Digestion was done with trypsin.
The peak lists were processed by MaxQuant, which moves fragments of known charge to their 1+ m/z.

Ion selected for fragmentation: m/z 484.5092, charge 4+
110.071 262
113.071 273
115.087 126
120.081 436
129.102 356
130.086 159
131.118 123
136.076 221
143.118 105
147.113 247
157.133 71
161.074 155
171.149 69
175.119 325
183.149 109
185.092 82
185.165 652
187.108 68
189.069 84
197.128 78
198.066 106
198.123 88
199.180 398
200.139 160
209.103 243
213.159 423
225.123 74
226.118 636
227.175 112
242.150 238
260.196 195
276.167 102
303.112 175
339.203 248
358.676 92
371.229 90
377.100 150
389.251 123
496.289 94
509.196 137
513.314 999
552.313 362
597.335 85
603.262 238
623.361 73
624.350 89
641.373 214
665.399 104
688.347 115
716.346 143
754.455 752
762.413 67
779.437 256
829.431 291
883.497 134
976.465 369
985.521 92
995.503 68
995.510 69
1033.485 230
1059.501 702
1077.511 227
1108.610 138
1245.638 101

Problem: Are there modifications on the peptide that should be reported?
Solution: Yep: oxidation on M8 and oxidation on M10.

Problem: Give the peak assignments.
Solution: 110.071: H immonium, 129.102: y1-H2O, 130.086: y1-NH3, 147.113: y1, 209.103: b2, 260.196: y2, 339.203: internal LPQ, 358.676: b6++, 371.229: y3-NH3, 603.262: b5, 688.347: a6, 716.346: b6, 829.431: b7, 976.465: b8, 1059.501: b9-H2O, 1077.511: b9

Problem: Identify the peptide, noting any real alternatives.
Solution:
1. AHQEHIIM[Oxidation]TM[Oxidation]ILPQIK	confident

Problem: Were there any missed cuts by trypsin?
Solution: The peptide contains none.

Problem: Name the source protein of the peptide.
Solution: Protein phosphatase PP2A regulatory subunit A (LOC118270367, A0A9R0D6C8, Spodoptera frugiperda), residues 318 to 333 (not unique: other genes encoding it, 2).